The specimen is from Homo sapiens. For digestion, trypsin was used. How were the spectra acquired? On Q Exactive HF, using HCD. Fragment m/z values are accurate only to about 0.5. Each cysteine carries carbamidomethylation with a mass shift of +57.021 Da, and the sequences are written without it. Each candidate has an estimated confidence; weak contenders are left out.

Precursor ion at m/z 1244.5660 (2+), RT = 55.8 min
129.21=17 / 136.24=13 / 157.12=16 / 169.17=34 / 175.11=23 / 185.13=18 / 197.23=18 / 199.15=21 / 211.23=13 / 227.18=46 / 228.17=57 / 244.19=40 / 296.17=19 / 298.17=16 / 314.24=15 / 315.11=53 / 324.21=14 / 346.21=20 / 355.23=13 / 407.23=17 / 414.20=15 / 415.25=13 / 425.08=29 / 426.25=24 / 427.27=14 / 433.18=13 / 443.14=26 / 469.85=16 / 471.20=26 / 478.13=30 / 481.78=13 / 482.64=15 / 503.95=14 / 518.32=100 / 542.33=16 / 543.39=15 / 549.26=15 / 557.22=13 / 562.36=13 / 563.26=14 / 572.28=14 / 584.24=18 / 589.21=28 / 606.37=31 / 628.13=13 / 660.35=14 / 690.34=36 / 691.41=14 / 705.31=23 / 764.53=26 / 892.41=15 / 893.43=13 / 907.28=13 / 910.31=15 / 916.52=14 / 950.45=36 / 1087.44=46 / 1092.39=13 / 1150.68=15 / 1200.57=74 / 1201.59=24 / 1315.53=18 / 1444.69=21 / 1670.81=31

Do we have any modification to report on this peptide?
No, there is none to report.

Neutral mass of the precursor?
Mass (neutral) 2487.117 Da, computed as (m/z − 1.00728) × 2.

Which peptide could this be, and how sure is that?
VQADQYIPEEDIHGEMDTIER, probability 0.99

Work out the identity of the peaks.
518.32  y4
1200.57  y10
228.17  b2
1087.44  y9
950.45  y8
1670.81  y14
764.53  y6
1201.59  y10 M+1
705.31  b6
175.11  y1
1444.69  y12
1315.53  y11
542.33  b5
157.12  y1-H2O
892.41  y15++
414.20  b4
136.24  imm(Y)
211.23  b2-NH3
893.43  y7

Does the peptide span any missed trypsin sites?
No site was missed.

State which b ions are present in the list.
b2, b4, b5 and b6.

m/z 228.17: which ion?
Identity of m/z 228.17: b2 - the first 2 residues (VQ), charge 1+.